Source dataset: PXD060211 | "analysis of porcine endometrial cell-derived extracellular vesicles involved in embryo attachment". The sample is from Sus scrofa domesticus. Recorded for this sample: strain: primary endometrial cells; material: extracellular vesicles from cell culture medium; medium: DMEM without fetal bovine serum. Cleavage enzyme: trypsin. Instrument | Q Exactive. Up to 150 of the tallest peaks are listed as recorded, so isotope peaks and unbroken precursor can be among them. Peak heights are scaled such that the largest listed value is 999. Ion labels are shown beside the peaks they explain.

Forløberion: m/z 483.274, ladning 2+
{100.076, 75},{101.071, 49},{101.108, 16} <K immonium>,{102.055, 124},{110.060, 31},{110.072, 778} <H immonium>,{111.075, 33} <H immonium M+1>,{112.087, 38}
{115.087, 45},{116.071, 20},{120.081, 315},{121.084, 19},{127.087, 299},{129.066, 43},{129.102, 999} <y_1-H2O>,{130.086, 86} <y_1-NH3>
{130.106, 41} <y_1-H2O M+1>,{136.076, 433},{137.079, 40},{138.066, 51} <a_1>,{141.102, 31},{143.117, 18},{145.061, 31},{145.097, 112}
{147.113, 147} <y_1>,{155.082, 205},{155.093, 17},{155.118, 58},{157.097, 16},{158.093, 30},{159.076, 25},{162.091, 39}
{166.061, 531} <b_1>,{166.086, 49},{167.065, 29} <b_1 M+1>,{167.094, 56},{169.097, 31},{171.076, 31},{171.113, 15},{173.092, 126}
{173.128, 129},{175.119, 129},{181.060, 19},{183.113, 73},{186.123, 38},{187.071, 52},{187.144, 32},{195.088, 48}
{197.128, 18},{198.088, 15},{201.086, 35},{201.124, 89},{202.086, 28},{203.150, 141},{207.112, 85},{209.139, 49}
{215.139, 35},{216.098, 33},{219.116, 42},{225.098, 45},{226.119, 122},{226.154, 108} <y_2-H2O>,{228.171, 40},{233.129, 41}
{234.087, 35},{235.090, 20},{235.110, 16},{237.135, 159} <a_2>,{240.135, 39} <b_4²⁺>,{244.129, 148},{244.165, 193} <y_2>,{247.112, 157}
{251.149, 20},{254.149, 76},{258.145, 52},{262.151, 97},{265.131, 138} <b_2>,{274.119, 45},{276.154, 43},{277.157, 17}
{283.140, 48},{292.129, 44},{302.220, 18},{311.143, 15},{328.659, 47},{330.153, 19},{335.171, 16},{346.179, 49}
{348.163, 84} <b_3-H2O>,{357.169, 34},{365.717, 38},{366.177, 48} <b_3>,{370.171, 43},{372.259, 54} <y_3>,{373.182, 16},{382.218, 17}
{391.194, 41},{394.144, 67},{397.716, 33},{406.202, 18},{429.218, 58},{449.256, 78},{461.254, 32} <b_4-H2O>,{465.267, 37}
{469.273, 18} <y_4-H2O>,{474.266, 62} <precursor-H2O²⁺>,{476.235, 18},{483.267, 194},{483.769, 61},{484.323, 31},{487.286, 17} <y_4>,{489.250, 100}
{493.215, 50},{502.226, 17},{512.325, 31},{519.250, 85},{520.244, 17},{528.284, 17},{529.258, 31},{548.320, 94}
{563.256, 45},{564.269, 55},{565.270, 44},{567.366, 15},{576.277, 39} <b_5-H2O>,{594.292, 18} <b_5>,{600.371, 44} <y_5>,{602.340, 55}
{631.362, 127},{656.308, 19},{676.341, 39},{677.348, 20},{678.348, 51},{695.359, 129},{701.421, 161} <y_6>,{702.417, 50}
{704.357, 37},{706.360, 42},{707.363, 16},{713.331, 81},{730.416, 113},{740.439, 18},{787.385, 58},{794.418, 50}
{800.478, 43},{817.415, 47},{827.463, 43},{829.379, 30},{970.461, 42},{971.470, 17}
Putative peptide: [Formyl]-HVTLDKPK
Assignment confidence: 90%
Molecular formula: C43H72N12O13
Monoisotopic mass: 964.5342 Da
Cleavages seen: 7 of 7
Neutral mass: 964.533 Da
Residues the ladder does not order: none